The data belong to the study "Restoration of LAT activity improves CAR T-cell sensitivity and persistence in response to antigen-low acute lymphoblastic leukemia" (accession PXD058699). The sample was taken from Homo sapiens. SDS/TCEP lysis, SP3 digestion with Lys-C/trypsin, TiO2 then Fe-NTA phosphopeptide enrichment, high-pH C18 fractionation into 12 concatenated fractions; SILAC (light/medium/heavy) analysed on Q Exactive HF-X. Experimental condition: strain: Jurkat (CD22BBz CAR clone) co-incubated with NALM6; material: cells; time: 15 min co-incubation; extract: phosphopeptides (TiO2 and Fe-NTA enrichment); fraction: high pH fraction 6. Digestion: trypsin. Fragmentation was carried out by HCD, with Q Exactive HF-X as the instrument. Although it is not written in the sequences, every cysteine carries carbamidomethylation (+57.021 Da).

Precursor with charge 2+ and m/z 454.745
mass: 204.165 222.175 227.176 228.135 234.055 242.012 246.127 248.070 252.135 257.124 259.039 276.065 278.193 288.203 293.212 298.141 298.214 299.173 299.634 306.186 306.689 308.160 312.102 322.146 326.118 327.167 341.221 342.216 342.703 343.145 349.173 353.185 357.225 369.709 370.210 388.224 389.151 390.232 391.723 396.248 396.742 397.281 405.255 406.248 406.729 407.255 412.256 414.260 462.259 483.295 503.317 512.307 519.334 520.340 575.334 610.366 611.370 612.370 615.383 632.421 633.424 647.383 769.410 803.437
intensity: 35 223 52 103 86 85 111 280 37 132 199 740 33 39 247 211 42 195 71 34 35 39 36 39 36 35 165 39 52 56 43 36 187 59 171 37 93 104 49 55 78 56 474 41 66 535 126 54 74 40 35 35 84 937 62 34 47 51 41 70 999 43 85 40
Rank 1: DCLINAAK[Label:2H(4)]
How sure: 0.99
Not ruled out: -
Theoretical neutral mass: 907.4735 Da | Bond coverage: 5 of 7 | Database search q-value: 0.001 | Order not shown by the fragments: D1-C2, A7-K8
Fragment ions:
m/z 633.424: y6
m/z 520.340: y5
m/z 276.065: b2
m/z 407.255: y4
m/z 248.070: a2
m/z 293.212: y3
m/z 222.175: y2
m/z 299.173: INA internal
m/z 370.210: INAA internal
m/z 341.221: LIN internal
m/z 257.124: NAA internal
m/z 412.256: LINA internal
m/z 390.232: y4-17
m/z 228.135: IN internal
m/z 389.151: b3
m/z 227.176: LI internal
m/z 204.165: y2-18
m/z 503.317: y5-17